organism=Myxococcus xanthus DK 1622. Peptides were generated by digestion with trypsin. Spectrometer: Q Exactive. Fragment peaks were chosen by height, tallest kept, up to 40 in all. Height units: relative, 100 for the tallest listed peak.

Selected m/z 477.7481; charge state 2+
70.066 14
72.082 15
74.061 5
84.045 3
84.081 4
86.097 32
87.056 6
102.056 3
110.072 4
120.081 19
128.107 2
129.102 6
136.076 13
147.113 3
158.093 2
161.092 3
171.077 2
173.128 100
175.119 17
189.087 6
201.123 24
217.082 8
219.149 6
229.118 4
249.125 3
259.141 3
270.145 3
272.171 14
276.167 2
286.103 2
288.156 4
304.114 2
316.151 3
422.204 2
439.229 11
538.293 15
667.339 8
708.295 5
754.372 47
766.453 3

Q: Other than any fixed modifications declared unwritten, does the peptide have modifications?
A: No, nothing to report.

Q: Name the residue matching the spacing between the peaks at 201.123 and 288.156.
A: gap=87.033; residue=serine (S); residue mass=87.032

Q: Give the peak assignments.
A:
175.119,y1+ +R
276.167,y2+ +T
439.229,y3+ +Y
538.293,y4+ +V
667.339,y5+ +E
754.372,y6+ +S
201.123,b2+ +SL
288.156,b3+ +S
158.093,y1-NH3+
259.141,y2-NH3+
422.204,y3-NH3+
270.145,b3-H2O+
173.128,a2+
189.087,internal SE-CO
217.082,internal SE
229.118,internal EV
316.151,internal SEV
72.082,immonium V
74.061,immonium T
84.045,immonium E-H2O
86.097,immonium L/I
102.056,immonium E
136.076,immonium Y

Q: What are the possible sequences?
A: SLSEVYTR (99%)